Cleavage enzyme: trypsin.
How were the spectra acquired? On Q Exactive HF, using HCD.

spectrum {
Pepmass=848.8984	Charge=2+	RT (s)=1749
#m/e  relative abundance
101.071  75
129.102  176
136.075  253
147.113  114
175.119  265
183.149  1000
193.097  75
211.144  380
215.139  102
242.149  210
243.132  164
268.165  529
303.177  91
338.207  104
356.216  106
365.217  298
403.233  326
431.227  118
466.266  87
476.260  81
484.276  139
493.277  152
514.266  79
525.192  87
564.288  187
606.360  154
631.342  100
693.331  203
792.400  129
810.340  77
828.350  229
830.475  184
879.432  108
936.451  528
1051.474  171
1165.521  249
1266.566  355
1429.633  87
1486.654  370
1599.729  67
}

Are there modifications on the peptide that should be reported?
No, none.

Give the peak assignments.
175.119 = y1+ | 303.177 = y2+ | 564.288 = y4+ | 693.331 = y5+ | 792.400 = y6+ | 879.432 = y7+ | 936.451 = y8+ | 1051.474 = y9+ | 1165.521 = y10+ | 1266.566 = y11+ | 1429.633 = y12+ | 1486.654 = y13+ | 1599.729 = y14+ | 211.144 = b2+ | 268.165 = b3+ | 431.227 = b4+ | 514.266 = b5-H2O+ | 183.149 = a2+ | 403.233 = a4+ | 101.071 = imm(Q) | 136.075 = imm(Y)

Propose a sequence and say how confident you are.
PLGYTNDGSVENFQR (99%)